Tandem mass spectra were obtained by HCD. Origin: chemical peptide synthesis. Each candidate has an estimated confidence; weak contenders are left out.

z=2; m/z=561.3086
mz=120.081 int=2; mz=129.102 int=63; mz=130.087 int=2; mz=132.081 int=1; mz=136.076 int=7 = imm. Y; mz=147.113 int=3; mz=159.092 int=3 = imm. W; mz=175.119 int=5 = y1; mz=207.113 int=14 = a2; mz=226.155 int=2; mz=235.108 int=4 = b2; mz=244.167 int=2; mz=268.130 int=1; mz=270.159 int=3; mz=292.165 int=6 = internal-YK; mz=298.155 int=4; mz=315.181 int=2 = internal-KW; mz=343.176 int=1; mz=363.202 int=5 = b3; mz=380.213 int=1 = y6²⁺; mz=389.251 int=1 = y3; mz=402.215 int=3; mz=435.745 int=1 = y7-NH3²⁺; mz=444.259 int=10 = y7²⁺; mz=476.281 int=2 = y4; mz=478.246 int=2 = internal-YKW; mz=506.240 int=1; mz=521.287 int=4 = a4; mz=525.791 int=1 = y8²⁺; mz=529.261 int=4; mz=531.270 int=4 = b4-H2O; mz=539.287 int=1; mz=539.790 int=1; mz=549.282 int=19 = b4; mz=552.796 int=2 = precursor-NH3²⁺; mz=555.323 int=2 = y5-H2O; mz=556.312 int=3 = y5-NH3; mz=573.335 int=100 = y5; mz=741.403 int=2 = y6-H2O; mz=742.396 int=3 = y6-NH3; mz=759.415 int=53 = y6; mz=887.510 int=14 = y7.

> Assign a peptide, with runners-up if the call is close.
AYKWPSTLR, 99%

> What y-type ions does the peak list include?
y1, y3, y4, y5, y6, y7 and y8.

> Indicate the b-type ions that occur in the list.
b2, b3 and b4.

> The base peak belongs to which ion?
Ion y5 is the peak at m/z 573.335: the last 5 residues (PSTLR), charge 1+.